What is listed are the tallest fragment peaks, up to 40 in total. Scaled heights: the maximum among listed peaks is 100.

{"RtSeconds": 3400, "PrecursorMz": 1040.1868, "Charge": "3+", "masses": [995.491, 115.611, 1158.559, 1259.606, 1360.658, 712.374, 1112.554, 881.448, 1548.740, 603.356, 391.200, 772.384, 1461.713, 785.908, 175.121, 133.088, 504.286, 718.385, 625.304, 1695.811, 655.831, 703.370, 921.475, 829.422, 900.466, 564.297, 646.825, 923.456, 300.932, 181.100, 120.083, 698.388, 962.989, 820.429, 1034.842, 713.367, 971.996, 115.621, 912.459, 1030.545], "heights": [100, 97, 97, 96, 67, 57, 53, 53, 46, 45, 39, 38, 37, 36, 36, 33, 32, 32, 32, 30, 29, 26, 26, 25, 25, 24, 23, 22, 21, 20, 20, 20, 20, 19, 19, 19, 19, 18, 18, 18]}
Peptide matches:
  N(deam)GTTLHFKPDPTIFSTTTYNYDVLSER, 0.75
  other, 0.25
Measured neutral mass: 3117.539 Da
Fragment annotation: 120.08 [imm F], 175.12 [y1+], 391.20 [y3+], 504.29 [y4+], 603.36 [y5+], 625.30 [b6+], 646.83 [b12-H2O++], 655.83 [b12++], 703.37 [b13-H2O++], 712.37 [b13++], 718.39 [y6+], 785.91 [b14++], 820.43 [b15-H2O++], 829.42 [b15++], 881.45 [y7+], 900.47 [b8+], 921.48 [b17-H2O++], 972.00 [b18-H2O++], 995.49 [y8+], 1112.55 [b10+], 1158.56 [y9+], 1259.61 [y10+], 1360.66 [y11+], 1461.71 [y12+], 1548.74 [y13+], 1695.81 [y14+]

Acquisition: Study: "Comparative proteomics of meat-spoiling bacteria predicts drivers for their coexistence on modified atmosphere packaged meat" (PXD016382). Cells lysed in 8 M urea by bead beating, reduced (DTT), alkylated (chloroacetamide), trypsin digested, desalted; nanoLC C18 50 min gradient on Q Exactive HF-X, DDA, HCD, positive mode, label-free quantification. Experimental condition: material: bacterial cells; medium: meat simulation medium; time: exponential growth phase. Cleavage enzyme: trypsin. Fragmentation was carried out by HCD, with Q Exactive HF-X as the instrument.